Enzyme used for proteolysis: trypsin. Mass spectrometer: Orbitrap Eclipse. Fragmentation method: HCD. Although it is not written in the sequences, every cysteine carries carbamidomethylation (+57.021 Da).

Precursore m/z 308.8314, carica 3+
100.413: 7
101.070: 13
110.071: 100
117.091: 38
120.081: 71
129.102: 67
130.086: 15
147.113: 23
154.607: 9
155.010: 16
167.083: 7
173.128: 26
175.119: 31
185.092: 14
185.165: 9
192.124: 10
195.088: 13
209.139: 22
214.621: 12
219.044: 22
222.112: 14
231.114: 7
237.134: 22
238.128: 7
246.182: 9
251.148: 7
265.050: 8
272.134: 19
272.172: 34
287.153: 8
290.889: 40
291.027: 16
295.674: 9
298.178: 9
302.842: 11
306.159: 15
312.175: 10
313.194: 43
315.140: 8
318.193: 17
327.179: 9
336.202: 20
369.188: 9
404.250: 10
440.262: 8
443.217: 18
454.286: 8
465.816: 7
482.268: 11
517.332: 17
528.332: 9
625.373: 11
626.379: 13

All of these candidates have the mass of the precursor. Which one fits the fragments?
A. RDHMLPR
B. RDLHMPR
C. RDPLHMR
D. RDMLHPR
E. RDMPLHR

C (RDPLHMR). The counts of b and y ions that match are 4 for A, 4 for B, 8 for C, 4 for D and 4 for E.

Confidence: 0.99
Peak labels:
175.119  y1
306.159  y2
443.217  y3
222.112  y3++
327.179  y5++
272.134  b2
369.188  b3
482.268  b4
110.071  H immonium